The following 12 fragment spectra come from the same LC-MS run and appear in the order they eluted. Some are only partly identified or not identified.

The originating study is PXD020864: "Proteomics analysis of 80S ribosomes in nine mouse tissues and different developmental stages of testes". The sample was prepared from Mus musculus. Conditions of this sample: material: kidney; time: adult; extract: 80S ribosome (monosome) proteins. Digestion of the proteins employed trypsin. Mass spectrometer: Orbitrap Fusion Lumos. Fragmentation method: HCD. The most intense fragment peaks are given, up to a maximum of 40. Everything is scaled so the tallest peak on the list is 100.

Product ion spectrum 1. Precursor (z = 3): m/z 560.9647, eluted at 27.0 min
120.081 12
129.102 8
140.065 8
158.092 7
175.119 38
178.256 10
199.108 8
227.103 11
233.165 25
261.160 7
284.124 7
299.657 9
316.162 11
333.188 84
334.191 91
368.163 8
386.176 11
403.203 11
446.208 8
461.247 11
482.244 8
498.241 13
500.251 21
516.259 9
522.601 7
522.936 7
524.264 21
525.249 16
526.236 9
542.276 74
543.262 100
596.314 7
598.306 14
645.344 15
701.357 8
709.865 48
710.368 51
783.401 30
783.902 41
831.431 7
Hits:
1. LFEVARDHLHQTGR via the M+2 peak 99%
Peak labels: imm F = 120.081, y1-NH3 = 158.092, y1 = 175.119, a2 = 233.165, b2 = 261.160, y5^2 = 299.657, y3-NH3 = 316.162, y3 = 333.188, y4 = 461.247, y8^2 = 482.244, y13^3 = 522.601, y13^3+i = 522.936, y5 = 598.306, y11^2 = 645.344, y12-NH3^2 = 701.357, y12^2 = 709.865, y12^2+i = 710.368, y13^2 = 783.401, y13^2+i = 783.902, b7 = 831.431

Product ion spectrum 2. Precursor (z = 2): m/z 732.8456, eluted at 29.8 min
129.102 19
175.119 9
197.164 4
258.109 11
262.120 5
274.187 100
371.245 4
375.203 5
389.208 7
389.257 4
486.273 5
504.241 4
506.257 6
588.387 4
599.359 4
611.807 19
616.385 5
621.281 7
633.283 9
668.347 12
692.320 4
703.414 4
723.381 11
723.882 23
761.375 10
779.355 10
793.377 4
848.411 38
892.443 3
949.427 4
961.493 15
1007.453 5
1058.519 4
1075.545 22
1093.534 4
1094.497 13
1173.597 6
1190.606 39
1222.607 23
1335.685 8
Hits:
1. AGEISDLSAN[Deamidated]SGGSAK 90%
Peak labels: y1-H2O = 129.102, b3 = 258.109, y11^2 = 504.241, y6 = 506.257, y7 = 621.281, y8 = 692.320, y9 = 779.355, y10 = 892.443, y11 = 1007.453, y12 = 1094.497

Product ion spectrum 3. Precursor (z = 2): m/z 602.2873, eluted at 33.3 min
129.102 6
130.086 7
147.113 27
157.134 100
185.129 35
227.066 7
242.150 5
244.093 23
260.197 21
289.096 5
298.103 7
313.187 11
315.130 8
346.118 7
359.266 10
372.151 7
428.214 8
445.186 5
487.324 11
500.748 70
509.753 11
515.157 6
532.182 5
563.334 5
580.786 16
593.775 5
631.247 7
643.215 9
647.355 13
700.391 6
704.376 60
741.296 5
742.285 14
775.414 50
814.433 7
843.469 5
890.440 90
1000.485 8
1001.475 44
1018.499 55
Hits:
1. DQM[Oxidation]YYNLLK 75%
Peak labels: y1-H2O = 129.102, y1-NH3 = 130.086, y1 = 147.113, b2-NH3 = 227.066, b2 = 244.093, y2 = 260.197, y4 = 487.324, precursor-NH3^2 = 593.775

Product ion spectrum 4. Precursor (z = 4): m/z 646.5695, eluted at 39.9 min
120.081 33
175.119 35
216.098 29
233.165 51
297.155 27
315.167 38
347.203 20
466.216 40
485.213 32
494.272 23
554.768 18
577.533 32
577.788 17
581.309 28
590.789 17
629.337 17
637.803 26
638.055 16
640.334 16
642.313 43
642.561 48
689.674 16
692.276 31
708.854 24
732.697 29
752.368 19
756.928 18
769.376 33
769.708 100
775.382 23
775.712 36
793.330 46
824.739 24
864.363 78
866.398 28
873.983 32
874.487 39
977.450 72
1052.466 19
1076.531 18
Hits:
1. [Carbamyl]-ERHPGSFDVVHVKDANGNSFATR 65%
Peak labels: imm F = 120.081, y1 = 175.119, internal-KDA = 315.167, y3 = 347.203, b3 = 466.216, b8^2 = 485.213, y4 = 494.272, y5 = 581.309, y11^2 = 590.789, precursor-NH3^4 = 642.313, precursor-NH3^4+i = 642.561, y13^2 = 708.854, y7 = 752.368, y10 = 1052.466

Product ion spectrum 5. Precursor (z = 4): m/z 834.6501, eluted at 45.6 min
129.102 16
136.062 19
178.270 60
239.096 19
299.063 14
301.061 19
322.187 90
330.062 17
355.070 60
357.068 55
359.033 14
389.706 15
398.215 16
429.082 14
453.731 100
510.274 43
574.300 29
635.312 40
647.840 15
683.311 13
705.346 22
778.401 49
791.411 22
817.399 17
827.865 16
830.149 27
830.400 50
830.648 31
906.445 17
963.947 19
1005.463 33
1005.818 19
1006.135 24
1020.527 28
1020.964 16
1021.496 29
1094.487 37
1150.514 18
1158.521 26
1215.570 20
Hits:
1. ASTRPQHQIQFDEDMDSSLKQEKPTDFR via the M+1 peak 90%
Peak labels: y2 = 322.187, b7^2 = 389.706, b4-H2O = 398.215, b8^2 = 453.731, b9^2 = 510.274, b10^2 = 574.300, y5 = 635.312, b11^2 = 647.840, b12^2 = 705.346, b7 = 778.401, precursor-NH3^4 = 830.149, precursor-NH3^4+i = 830.400, precursor-NH3^4+2i = 830.648, b8 = 906.445, y8 = 1020.527, y17^2 = 1020.964, y18^2 = 1094.487, y19^2 = 1158.521

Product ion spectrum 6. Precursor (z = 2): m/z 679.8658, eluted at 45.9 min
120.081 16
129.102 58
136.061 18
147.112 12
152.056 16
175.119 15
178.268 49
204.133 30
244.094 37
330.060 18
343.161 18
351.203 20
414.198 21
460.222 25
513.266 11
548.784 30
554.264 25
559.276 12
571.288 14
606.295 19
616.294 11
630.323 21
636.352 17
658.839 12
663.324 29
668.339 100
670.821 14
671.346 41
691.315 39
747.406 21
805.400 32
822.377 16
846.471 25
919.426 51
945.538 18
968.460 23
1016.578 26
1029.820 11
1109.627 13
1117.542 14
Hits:
1. N[Deamidated]QVAVVTGGGTGIGK 75%
2. NQ[Deamidated]VAVVTGGGTGIGK 25%
The fragments leave the site open.
Peak labels for the first candidate: y1-H2O = 129.102, y1 = 147.112, y2 = 204.133, b2 = 244.094, b3 = 343.161, b4 = 414.198, b5 = 513.266, precursor-NH3^2 = 671.346, y9 = 747.406, y10 = 846.471, y11 = 945.538, b11-NH3 = 968.460, y12 = 1016.578

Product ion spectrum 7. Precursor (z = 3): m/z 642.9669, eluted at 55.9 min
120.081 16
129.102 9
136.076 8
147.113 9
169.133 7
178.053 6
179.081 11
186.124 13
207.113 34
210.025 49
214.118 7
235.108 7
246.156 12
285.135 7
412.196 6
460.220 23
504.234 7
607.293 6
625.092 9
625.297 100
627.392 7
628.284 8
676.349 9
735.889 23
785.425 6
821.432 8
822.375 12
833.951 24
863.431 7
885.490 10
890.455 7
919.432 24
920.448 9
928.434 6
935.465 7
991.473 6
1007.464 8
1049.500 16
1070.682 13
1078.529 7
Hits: unassigned

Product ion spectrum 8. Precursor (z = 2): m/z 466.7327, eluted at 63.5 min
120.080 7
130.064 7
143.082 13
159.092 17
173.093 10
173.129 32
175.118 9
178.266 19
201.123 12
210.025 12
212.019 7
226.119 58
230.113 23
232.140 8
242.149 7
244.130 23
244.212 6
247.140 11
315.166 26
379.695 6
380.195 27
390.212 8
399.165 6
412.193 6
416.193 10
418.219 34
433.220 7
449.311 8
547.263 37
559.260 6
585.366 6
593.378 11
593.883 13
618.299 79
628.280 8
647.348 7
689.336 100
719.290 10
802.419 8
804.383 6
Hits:
1. [Carbamyl]-SLAAEWGR 90%
Peak labels: internal-AA = 143.082, imm W = 159.092, y1 = 175.118, b2-H2O = 226.119, y2 = 232.140, b2 = 244.130, b3 = 315.166, y3 = 418.219, y4 = 547.263, y5 = 618.299, y6 = 689.336, y7 = 802.419

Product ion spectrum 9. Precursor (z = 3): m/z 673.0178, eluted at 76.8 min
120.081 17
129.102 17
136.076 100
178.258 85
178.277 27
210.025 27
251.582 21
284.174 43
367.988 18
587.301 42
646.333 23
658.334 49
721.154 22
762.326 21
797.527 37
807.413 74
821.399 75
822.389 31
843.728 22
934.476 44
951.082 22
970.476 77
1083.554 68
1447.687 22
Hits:
1. [Carbamyl]-GLVHTQAGYLLYAAMTHK 25%
Peak labels: y1-H2O = 129.102, imm Y = 136.076, y2 = 284.174, y5 = 587.301, y6 = 658.334, b8 = 807.413, y7 = 821.399, y8 = 934.476, b9 = 970.476, b10 = 1083.554

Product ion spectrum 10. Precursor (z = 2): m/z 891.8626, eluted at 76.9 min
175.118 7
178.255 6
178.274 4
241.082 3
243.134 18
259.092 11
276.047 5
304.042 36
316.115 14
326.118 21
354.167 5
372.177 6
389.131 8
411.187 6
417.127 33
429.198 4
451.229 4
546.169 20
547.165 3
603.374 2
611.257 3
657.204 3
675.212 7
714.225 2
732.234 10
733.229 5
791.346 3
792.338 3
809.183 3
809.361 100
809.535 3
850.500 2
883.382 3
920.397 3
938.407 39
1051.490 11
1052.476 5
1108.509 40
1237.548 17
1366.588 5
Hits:
1. C[Pyro-carbamidomethyl]C[Carbamidomethyl]LEEGLEPTC[Carbamidomethyl]FER 90%
Peak labels: y1 = 175.118, internal-EE-H2O = 241.082, internal-LE = 243.134, internal-EE = 259.092, a2 = 276.047, b2 = 304.042, internal-EEG = 316.115, internal-LEE-H2O = 354.167, internal-LEE = 372.177, a3 = 389.131, b3 = 417.127, internal-LEEG = 429.198, y3 = 451.229, b4 = 546.169, y4 = 611.257, b5-H2O = 657.204, b5 = 675.212, b6-H2O = 714.225, b6 = 732.234, y6-H2O = 791.346, y6-NH3 = 792.338, y6 = 809.361, y7-H2O = 920.397, y7 = 938.407, y8 = 1051.490, y9 = 1108.509, y10 = 1237.548, y11 = 1366.588

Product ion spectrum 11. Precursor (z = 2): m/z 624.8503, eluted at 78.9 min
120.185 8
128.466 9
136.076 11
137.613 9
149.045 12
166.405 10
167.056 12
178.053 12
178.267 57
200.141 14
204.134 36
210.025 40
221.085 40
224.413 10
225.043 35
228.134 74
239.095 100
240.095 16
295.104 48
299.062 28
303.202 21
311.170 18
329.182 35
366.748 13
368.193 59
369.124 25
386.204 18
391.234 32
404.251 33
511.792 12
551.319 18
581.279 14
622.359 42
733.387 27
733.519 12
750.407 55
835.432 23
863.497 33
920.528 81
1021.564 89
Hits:
1. [Carbamyl]-AITGIQAFTVGK 85%
Peak labels: a2 = 200.141, y2 = 204.134, b2 = 228.134, y3 = 303.202, b3-H2O = 311.170, b3 = 329.182, b4-H2O = 368.193, b4 = 386.204, y4 = 404.251, y5 = 551.319, y6 = 622.359, y7-NH3 = 733.387, y7 = 750.407, y8 = 863.497, y9 = 920.528, y10 = 1021.564

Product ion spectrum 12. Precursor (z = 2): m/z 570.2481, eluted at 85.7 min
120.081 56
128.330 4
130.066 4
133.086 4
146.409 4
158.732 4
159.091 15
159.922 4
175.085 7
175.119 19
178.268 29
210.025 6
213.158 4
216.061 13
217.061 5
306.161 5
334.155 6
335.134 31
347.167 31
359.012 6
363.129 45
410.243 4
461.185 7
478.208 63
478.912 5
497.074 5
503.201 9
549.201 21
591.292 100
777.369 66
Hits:
1. [Carbamyl]-GDFWLMGDR 90%
Peak labels: imm F = 120.081, imm W = 159.091, y1 = 175.119, b2 = 216.061, internal-FW-CO = 306.161, internal-FW = 334.155, a3 = 335.134, y3 = 347.167, b3 = 363.129, y4-NH3 = 461.185, y4 = 478.208, y5 = 591.292, y6 = 777.369